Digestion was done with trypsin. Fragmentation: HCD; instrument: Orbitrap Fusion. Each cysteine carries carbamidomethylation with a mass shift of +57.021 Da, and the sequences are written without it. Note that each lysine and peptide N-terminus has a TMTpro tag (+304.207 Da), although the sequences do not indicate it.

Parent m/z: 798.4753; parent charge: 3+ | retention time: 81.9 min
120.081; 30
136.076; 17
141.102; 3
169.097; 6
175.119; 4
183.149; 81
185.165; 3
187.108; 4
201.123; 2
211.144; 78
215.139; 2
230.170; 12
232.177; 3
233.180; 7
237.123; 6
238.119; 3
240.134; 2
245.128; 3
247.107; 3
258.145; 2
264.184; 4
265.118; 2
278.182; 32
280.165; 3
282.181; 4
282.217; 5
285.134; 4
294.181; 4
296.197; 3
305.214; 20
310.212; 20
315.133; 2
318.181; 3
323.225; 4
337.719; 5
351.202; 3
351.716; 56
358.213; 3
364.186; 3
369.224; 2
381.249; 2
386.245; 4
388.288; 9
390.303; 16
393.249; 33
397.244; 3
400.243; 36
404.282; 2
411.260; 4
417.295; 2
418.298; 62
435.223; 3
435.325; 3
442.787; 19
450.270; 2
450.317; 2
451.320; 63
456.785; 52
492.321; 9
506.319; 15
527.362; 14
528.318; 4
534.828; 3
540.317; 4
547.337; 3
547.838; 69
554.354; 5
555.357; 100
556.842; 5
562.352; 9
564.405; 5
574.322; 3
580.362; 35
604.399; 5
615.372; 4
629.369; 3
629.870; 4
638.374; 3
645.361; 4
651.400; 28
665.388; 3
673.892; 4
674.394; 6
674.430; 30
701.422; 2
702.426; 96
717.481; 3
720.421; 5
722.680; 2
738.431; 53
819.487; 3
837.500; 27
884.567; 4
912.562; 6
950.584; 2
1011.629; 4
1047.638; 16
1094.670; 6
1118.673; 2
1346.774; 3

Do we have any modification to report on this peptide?
No modification to report.

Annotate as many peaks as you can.
120.08: Imm-F, 136.08: Imm-Y, 141.10: internal-AP-CO, 169.10: internal-AP, 183.15: internal-PL-CO, 187.11: internal-VS, 201.12: internal-VT, 211.14: internal-PL, 237.12: internal-TY-CO, 240.13: internal-VSA-H2O, 245.13: internal-FP, 247.11: internal-TY-H2O, 258.15: internal-VSA, 265.12: internal-TY, 278.18: b2²⁺, 282.18: internal-API, 285.13: internal-HF, 305.21: intact tag, 310.21: internal-PLV, 351.72: b3²⁺, 358.21: internal-FPL, 364.19: internal-VTY, 381.25: internal-APIV, 390.30: a1, 397.24: internal-PIVS, 400.24: b4²⁺, 411.26: internal-PLVT, 418.30: b1, 435.22: internal-VTYA, 451.32: y1, 456.79: b5²⁺, 506.32: b6²⁺, 527.36: a2, 547.84: b7-H2O²⁺, 555.36: b2, 556.84: b7²⁺, 562.35: y2-H2O, 574.32: internal-PLVTY, 580.36: y2, 629.37: b8-H2O²⁺, 638.37: b8²⁺, 645.36: internal-PLVTYA, 651.40: y3, 673.89: b9²⁺, 674.39: b9²⁺ isotope, 674.43: a3, 702.43: b3, 720.42: y4-H2O, 738.43: y4, 819.49: y5-H2O, 837.50: y5, 884.57: a5, 912.56: b5, 950.58: y6, 1011.63: b6, 1047.64: y7, 1094.67: b7-H2O, 1118.67: y8, 1346.77: b9

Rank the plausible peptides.
- IHFPLVTYAPIVSAEK (confident)

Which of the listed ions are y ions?
y1, y2, y3, y4, y5, y6, y7 and y8.

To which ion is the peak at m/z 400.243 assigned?
Peak m/z 400.243 -> b4²⁺: the first 4 residues (IHFP), charge 2+.

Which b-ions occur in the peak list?
b1, b2, b3, b4, b5, b6, b7, b8 and b9.